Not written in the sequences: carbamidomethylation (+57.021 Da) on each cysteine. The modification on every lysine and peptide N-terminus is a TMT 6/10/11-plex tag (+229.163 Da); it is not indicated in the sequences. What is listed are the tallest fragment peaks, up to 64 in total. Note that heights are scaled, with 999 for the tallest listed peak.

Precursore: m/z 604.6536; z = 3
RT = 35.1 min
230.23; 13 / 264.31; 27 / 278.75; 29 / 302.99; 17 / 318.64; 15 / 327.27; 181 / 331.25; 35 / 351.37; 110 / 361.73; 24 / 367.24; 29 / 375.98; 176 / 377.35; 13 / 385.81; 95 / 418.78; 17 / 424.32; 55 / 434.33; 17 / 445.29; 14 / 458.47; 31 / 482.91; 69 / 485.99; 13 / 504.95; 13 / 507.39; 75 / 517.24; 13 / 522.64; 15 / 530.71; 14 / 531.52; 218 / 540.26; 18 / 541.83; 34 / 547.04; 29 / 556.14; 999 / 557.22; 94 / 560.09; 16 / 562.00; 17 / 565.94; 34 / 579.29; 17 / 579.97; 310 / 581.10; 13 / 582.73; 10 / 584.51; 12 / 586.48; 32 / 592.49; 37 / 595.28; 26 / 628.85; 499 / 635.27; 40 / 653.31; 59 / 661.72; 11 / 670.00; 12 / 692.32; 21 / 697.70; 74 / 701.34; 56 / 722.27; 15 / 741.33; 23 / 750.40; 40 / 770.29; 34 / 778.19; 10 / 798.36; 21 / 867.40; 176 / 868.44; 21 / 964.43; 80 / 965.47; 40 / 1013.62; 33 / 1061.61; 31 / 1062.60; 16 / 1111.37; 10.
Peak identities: {"701.34": "y4", "351.37": "y4++", "628.85": "y9++", "741.33": "y11++ +PQ", "331.25": "b1 +T", "327.27": "b4++ +PQP", "750.40": "b5 +P", "424.32": "b6++ +P", "770.29": "y5-H3PO4", "385.81": "y5-H3PO4++", "867.40": "y6-H3PO4", "964.43": "y7-H3PO4", "482.91": "y7-H3PO4++", "1061.61": "y8-H3PO4", "692.32": "y11-H3PO4++", "635.27": "b4-H2O", "1013.62": "b8-H3PO4", "375.98": "y1 or b5++", "531.52": "y8-H3PO4++ or y7++", "556.14": "b8++ or b3", "579.97": "y9-H3PO4++ or y8++"}
Candidate: TPQPPPPS(ph)PPMK (0.99)
Modified residues: phosphorylation on S8
Molecular formula: C74[13C]8H133N16[15N]2O23PS
Calculated monoisotopic mass: 1810.9458 Da
Intensity explained: 75%
Bond coverage: 6 of 11
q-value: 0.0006
Source protein: Proline-rich protein 14 (PRR14, Q9BWN1)
Location: 270-281
Protein's organism: Homo sapiens
Order taken from the database: P2-Q3, P7-S8, P9-K12

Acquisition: The analysed material came from Homo sapiens. Experimental condition: strain: HEK293T; material: cells; extract: phosphopeptide enrichment (Fe-NTA); fraction: 6. The peptides result from digestion with trypsin. Mass spectrometer: Orbitrap Fusion Lumos. Fragmentation method: CID. MS2 resolution: low (0.5 m/z tolerance).